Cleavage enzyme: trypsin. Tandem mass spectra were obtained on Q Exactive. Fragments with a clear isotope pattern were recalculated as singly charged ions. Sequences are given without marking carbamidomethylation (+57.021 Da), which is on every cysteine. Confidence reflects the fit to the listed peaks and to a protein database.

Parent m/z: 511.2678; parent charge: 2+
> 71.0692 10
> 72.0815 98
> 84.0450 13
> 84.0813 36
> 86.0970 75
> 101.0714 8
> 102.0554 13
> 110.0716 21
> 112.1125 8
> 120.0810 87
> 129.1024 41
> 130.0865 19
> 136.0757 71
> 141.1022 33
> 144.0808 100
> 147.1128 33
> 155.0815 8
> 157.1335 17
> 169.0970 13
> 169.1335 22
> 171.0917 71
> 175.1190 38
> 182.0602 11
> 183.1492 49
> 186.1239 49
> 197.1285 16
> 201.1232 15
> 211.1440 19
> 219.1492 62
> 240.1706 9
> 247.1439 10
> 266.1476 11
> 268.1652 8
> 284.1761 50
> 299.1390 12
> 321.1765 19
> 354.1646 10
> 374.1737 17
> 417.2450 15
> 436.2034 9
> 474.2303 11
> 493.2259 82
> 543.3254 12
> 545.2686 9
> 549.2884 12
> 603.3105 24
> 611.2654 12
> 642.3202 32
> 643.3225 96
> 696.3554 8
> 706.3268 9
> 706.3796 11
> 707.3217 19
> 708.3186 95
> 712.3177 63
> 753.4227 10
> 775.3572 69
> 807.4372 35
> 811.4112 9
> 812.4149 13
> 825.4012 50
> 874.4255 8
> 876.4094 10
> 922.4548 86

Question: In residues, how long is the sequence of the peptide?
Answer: 9 residues in total.

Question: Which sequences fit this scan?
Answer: {"VPIM(diox)IDSSK": "probable, 90%"}

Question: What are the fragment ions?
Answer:
72.0815  imm(V)
84.0813  imm(K-NH3)
86.0970  imm(L/I)
129.1024  y1-H2O
130.0865  y1-NH3
147.1128  y1
169.1335  a2
197.1285  b2
321.1765  y3
374.1737  int PIM(diox)
436.2034  y4
549.2884  y5
712.3177  y6
825.4012  y7
922.4548  y8

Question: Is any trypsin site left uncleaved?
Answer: No missed cleavages.